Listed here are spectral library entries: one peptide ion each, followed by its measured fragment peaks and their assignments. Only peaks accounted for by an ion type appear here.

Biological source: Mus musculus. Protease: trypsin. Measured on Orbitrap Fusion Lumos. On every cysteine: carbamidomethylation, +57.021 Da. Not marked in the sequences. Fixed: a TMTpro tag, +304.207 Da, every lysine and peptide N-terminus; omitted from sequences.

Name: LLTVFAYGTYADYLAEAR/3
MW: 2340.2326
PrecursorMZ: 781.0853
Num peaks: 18
120.080 100 imm(F)
136.075 89 imm(Y)
175.118 29 y1
246.155 21 y2
305.214 38 cleaved tag
418.298 46 b1
531.382 36 b2
614.418 46 b3-H2O
632.429 73 b3
713.487 23 b4-H2O
722.382 49 y6
731.497 90 b4
837.408 21 y7
878.565 34 b5
908.445 51 y8
949.603 37 b6
1071.508 31 y9
1229.577 38 y11
Conf.: 99%

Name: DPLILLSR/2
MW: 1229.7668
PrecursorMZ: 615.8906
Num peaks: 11
175.118 16 y1
305.214 15 cleaved tag
324.228 9 int PLI
420.240 21 b1
437.311 5 int PLIL
630.377 12 b3
743.460 8 b4
793.528 5 y7-H2O
794.512 4 y7-NH3
811.538 100 y7
856.543 5 b5
Conf.: 95%

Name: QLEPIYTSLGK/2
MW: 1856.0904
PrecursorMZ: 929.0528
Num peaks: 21
183.149 18 int PI-CO
211.143 14 int PI
305.214 40 cleaved tag
374.206 11 int PIY
405.277 23 a1
433.272 100 b1
451.319 36 y1
508.340 44 y2
518.362 16 a2
546.356 47 b2
621.424 17 y3
647.403 21 a3
675.398 93 b3
708.455 21 y4
772.450 15 b4
809.502 20 y5
857.540 10 a5
885.534 25 b5
972.565 25 y6
1149.640 9 b7
1182.701 57 y8
Conf.: 99%